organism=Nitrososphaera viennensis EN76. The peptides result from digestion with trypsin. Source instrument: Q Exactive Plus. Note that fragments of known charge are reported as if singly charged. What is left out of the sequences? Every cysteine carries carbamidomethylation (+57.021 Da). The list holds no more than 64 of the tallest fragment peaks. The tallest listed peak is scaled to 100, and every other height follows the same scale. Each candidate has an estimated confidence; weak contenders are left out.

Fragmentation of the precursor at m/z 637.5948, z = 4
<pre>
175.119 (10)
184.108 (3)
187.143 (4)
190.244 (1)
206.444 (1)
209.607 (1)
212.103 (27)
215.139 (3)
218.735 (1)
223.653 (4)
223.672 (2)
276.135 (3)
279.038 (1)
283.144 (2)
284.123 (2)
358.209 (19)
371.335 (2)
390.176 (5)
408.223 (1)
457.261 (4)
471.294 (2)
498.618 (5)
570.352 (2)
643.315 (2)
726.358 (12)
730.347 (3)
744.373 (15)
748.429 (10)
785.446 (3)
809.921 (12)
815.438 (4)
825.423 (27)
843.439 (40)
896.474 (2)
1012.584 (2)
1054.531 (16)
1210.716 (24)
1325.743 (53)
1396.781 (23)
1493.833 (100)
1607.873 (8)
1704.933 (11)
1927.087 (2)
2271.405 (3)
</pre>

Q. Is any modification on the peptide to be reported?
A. None.

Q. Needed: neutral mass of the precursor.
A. Result 2546.350 Da; calc: (m/z − 1.00728) × 4.

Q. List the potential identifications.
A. LTFSHGTVPNPADAILHIFQGRR [0.99]

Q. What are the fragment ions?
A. 175.119 (y1), 184.108 (internal-PN-28), 187.143 (a2), 212.103 (internal-PN), 215.139 (b2), 276.135 (internal-FQ), 284.123 (internal-PAD), 408.223 (internal-VPNP), 457.261 (y7^2+), 498.618 (y13^3+), 643.315 (b6), 726.358 (b7-18), 744.373 (b7), 815.438 (a8), 825.423 (b8-18), 843.439 (b8), 896.474 (y7-17), 1054.531 (b10), 1210.716 (y10), 1325.743 (y11), 1396.781 (y12), 1493.833 (y13), 1607.873 (y14), 1704.933 (y15)

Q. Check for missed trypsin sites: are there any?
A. Missed after R22; count 1.